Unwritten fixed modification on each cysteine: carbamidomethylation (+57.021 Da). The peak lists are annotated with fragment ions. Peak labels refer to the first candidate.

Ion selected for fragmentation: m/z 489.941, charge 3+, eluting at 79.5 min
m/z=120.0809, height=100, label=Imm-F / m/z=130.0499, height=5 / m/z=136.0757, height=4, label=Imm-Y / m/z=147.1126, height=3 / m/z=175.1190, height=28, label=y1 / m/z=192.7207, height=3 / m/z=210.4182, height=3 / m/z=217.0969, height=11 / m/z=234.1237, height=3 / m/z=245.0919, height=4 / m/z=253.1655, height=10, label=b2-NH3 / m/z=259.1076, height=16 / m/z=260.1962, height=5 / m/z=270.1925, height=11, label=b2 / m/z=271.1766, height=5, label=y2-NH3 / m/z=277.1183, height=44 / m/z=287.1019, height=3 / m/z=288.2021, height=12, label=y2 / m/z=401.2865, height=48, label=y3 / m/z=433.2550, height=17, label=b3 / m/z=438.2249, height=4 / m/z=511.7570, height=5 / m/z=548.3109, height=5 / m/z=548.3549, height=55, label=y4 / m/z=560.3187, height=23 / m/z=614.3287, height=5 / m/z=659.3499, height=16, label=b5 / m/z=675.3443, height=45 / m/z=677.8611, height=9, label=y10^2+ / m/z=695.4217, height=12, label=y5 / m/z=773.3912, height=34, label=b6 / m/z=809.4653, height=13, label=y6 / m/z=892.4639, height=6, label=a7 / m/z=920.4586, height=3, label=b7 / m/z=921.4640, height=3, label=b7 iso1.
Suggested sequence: IRYPENFFLLR - 99%
Modifications: none | Formula: C71H106N18O16 | Monoisotopic mass: 1466.8034 Da | Matched intensity: 67% | Backbone bonds with an ion: 9 of 10 | From protein: Serine/threonine-protein phosphatase PP1-alpha catalytic subunit (Ppp1ca, P62137) | Protein positions: 112-122

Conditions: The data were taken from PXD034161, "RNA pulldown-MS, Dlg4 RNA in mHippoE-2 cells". The biological source of the sample is Mus musculus. Recorded for this sample: strain: mHippoE-2; material: hippocampal cell line lysate; extract: RNA pulldown, streptavidin-agarose, biotin elution. The protease used was trypsin. These spectra were measured on Q Exactive HF.